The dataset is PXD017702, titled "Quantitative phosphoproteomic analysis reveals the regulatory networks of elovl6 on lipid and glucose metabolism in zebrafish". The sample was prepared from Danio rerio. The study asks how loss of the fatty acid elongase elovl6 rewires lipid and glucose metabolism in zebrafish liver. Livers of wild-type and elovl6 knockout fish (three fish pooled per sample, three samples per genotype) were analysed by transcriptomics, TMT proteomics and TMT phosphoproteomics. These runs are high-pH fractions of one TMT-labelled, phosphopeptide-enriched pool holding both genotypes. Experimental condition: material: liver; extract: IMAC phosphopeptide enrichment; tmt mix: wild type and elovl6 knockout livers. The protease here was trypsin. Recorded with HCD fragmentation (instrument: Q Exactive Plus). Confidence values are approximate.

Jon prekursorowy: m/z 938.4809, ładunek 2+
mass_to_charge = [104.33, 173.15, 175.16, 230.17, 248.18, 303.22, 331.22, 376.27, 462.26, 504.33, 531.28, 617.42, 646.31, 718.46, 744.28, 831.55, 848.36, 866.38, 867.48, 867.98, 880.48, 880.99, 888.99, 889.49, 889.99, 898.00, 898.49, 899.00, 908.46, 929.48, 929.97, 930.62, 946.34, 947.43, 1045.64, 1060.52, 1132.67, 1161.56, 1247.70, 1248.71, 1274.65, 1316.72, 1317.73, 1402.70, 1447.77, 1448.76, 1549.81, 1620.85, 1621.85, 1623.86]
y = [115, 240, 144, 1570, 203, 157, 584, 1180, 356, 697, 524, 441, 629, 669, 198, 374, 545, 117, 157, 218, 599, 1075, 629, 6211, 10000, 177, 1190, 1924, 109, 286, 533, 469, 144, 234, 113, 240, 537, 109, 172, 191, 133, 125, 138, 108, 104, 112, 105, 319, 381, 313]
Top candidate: [TMT6plex]-TMS[Phospho]DSDVITLQK[TMT6plex]
Chance of being right: 99%
Other candidates: -
Chemical formula: C71[13C]8H137N16[15N]2O29PS; Monoisotopic mass: 1874.9466 Da; Bond coverage: 11 of 11; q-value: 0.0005; Observed mass: 1874.947 Da; Stretches of unproven order: none
Assigned peaks: [(230.17, "intact tag"), (303.22, "a1"), (331.22, "b1"), (376.27, "y1"), (462.26, "b2"), (504.33, "y2"), (531.28, "b3-H3PO4"), (617.42, "y3"), (646.31, "b4-H3PO4"), (718.46, "y4"), (744.28, "b4"), (831.55, "y5"), (848.36, "b6-H3PO4"), (889.49, "prec-H3PO4²⁺"), (889.99, "prec-H3PO4²⁺+i"), (929.48, "prec-H2O²⁺"), (929.97, "prec-H2O²⁺+i"), (930.62, "y6"), (946.34, "b6"), (947.43, "b7-H3PO4"), (1045.64, "y7"), (1060.52, "b8-H3PO4"), (1132.67, "y8"), (1161.56, "b9-H3PO4"), (1247.70, "y9"), (1248.71, "y9+i"), (1274.65, "b10-H3PO4"), (1316.72, "y10-H3PO4"), (1317.73, "y10-H3PO4+i"), (1402.70, "b11-H3PO4"), (1447.77, "y11-H3PO4"), (1448.76, "y11-H3PO4+i")]